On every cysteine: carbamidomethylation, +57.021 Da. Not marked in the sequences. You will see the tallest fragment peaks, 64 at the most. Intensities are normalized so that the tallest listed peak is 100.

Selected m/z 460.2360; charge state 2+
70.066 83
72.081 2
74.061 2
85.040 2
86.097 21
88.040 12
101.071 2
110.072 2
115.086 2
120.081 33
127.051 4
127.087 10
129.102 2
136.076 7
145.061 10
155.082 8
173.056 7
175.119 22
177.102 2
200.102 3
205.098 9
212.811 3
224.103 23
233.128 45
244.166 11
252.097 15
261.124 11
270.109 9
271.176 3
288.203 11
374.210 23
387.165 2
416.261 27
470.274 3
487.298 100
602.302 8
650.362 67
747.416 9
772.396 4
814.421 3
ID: DGPYAQLR
Assignment confidence: very high, 99%
Modifications: none
Mass error: +1.6 ppm
Matched intensity: 82%
Fragment ions: 487.298 is y4+ | 70.066 is imm(P) | 650.362 is y5+ | 233.128 is PY-CO internal | 416.261 is y3+ | 374.210 is y6++ | 175.119 is y1+ | 86.097 is imm(L/I) | 252.097 is b3-H2O+ | 88.040 is a1+ | 261.124 is PY internal | 288.203 is y2+ | 145.061 is a2+ | 127.087 is GP-CO internal | 270.109 is b3+ | 747.416 is y6+ | 155.082 is GP internal | 136.076 is imm(Y) | 173.056 is b2+ | 470.274 is y4-NH3+ | 271.176 is y2-NH3+ | 200.102 is AQ internal | 101.071 is imm(Q)

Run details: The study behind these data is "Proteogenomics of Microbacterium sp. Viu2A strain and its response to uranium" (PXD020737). Sample source (organism): Microbacterium sp. Recorded for this sample: strain: Viu2A. The proteins had been digested by trypsin. Instrument of acquisition: Q Exactive HF.